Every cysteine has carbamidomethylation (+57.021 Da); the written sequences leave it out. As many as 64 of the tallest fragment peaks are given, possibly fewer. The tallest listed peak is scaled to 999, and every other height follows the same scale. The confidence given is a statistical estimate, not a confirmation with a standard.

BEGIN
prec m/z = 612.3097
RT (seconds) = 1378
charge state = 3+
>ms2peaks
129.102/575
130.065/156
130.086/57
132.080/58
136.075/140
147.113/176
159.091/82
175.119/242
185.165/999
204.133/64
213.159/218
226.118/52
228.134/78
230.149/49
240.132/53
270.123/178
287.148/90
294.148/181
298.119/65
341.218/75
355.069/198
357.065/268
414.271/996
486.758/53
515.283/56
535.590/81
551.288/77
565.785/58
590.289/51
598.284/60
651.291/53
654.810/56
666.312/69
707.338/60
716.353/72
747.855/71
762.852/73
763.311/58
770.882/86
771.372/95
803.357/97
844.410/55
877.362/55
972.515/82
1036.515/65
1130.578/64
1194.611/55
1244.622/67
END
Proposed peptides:
- LVQWNGTGANKDEKM(ox)K: secure
Formula: C78H127N23O26S | Calculated mass: 1833.9043 Da | Mass error: +1.6 ppm | Intensity explained: 45% | Bond coverage: 9 of 15 | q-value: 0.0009 | Precursor neutral mass: 1833.907 Da | Order not fixed by the main ion series: L1-V2, N5-T7, G8-K11
Assigned peaks: 129.102: y1-18 | 130.086: y1-17 | 147.113: y1 | 159.091: Imm-W | 185.165: a2 | 213.159: b2 | 230.149: y2-64 | 294.148: y2 | 341.218: b3 | 551.288: y4 | 654.810: y12(2+) | 666.312: y5 | 707.338: b13(2+) | 747.855: y13(2+) | 972.515: y9-64 | 1036.515: y9 | 1130.578: y11-64 | 1244.622: y12-64

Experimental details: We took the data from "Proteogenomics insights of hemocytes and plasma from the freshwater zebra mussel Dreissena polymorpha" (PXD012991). In terms of species, the sample is from Dreissena polymorpha. Proteolysis: trypsin. The experiment used Q Exactive as its mass spectrometer.